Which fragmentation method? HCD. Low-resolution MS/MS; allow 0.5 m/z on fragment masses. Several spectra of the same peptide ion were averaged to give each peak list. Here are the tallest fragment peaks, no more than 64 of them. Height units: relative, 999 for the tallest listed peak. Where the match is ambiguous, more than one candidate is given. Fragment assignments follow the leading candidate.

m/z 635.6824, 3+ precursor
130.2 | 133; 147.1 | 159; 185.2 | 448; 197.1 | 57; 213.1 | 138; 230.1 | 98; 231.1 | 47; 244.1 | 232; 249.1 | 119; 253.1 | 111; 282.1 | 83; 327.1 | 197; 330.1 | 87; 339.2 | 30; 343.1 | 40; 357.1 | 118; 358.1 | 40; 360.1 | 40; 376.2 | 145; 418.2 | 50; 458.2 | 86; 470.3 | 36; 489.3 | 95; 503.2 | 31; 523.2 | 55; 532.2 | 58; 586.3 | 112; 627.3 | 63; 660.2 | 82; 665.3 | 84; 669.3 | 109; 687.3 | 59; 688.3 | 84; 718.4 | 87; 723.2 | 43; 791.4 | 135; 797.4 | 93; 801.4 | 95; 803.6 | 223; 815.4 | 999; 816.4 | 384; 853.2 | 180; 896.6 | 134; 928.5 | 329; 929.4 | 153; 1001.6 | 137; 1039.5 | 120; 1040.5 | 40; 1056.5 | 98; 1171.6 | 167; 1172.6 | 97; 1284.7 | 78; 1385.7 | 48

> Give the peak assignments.
147.1 y1
282.1 b3-H2O
339.2 b4-H2O
357.1 b4
360.1 y6²⁺
376.2 y3
489.3 y4
586.3 y10²⁺ or y5-H2O
718.4 y6
797.4 y7-H2O
803.6 y14²⁺
815.4 y7
816.4 y7 M+1
853.2 y15²⁺
896.6 y16²⁺
928.5 y8
929.4 y8 M+1
1039.5 y9-NH3
1040.5 y9-NH3 M+1
1056.5 y9
1171.6 y10
1172.6 y10 M+1
1284.7 y11
1385.7 y12

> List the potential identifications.
LSVGYTLDQIPNDITKK
Confidence: very strong
Alternatives: none

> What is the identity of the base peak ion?
m/z 815.4 represents y7, namely the last 7 residues (PNDITKK), charge 1+.

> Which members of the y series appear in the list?
y1, y3, y4, y6, y7, y8, y9, y10, y11, y12, y14, y15 and y16.

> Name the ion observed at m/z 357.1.
m/z 357.1 represents b4, namely the first 4 residues (LSVG), charge 1+.